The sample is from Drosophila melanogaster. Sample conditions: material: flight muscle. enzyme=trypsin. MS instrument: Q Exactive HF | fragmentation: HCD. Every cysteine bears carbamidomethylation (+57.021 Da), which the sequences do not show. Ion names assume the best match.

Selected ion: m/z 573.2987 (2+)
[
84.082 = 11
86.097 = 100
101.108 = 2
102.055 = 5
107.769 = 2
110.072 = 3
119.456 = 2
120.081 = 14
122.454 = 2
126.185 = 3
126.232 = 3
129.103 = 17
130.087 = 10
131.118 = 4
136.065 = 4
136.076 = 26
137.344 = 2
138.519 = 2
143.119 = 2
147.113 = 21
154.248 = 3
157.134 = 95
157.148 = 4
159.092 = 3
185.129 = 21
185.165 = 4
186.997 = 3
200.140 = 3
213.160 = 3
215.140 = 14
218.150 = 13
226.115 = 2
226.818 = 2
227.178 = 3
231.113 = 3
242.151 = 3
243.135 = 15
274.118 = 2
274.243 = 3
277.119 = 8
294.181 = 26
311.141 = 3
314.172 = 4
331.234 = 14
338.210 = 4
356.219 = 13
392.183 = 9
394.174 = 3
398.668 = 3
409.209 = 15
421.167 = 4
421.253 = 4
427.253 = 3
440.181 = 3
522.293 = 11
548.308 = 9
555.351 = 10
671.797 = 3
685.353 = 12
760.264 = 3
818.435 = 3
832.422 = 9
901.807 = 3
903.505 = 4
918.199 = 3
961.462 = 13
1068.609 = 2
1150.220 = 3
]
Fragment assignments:
147.113,y1
294.181,y2
409.209,y3
522.293,y4
685.353,y5
832.422,y6
961.462,y7
185.129,b2
314.172,b3
129.103,y1-H2O
130.087,y1-NH3
392.183,y3-NH3
157.134,a2
215.140,IE-CO internal
243.135,IE internal
277.119,EF internal
311.141,FY internal
440.181,EFY internal
84.082,K-NH3 immonium
86.097,L/I immonium
101.108,K immonium
102.055,E immonium
120.081,F immonium
136.076,Y immonium
Proposed sequence: AIEFYLDFK
Confidence: 99%
Alternatives: nothing close
Chemical formula: C57H80N10O15; Theoretical neutral mass: 1144.5805 Da; Intensity explained: 73%; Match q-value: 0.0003; Order not shown by the fragments: A1-I2